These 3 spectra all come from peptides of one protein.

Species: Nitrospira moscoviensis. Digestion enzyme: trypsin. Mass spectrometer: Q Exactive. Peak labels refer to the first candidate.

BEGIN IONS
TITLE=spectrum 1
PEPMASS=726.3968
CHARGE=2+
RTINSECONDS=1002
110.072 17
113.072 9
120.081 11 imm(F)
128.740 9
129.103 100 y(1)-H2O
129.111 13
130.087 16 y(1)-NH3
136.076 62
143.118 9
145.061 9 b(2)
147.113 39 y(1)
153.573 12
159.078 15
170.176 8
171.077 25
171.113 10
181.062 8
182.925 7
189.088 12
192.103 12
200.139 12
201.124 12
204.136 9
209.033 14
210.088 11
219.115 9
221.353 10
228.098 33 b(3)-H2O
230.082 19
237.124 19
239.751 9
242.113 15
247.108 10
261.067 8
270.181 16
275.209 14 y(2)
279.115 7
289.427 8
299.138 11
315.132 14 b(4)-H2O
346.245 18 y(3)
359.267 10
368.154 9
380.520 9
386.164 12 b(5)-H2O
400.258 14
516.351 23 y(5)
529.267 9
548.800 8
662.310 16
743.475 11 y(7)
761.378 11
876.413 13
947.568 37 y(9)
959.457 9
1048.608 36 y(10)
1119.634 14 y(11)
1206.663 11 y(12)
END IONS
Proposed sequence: GSTSATGFNIGLAKK
P(correct): 0.99

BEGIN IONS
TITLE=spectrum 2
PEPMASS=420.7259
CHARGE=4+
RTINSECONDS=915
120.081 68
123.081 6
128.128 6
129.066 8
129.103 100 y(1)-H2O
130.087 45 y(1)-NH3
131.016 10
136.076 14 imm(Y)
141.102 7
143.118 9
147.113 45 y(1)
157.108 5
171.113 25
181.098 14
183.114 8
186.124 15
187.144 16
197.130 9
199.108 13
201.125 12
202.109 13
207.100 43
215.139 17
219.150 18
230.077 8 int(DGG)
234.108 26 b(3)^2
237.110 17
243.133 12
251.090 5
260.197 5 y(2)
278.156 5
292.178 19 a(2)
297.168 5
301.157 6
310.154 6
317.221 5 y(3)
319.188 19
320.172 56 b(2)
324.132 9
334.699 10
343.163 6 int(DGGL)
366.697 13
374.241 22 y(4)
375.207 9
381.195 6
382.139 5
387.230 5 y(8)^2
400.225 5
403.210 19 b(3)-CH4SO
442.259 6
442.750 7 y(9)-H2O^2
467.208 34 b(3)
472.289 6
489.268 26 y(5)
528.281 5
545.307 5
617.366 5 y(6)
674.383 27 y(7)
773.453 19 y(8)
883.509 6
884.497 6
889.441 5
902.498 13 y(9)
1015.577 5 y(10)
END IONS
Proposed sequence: RYM[Oxidation]PTIEVGKDGGLK
P(correct): 0.99

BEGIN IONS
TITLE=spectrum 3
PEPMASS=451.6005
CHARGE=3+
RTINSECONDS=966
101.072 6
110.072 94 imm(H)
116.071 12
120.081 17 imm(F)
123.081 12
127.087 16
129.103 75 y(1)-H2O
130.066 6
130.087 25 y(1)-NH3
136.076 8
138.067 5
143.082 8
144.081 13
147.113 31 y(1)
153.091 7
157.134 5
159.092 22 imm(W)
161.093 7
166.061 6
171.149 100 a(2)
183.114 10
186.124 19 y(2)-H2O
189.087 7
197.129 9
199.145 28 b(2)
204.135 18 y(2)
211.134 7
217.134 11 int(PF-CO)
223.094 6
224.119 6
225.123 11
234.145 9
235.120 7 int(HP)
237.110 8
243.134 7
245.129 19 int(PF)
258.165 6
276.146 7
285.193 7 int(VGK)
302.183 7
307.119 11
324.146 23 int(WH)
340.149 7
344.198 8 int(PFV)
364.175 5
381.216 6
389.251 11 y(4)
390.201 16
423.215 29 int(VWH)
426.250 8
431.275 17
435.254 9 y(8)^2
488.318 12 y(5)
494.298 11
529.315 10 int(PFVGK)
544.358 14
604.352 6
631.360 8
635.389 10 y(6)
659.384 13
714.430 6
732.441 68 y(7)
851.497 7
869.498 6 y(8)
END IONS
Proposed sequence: VVVWHPFVGKGK
P(correct): 0.99

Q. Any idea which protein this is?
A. Rhamnogalacturonan lyase domain-containing protein (NITMOv2_3655, A0A0K2GHF5).

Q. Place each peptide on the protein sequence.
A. RYMPTIEVGKDGGLK (70-84), GSTSATGFNIGLAKK (156-170), VVVWHPFVGKGK (233-244).

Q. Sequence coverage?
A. They cover 42 of 265 residues (16%).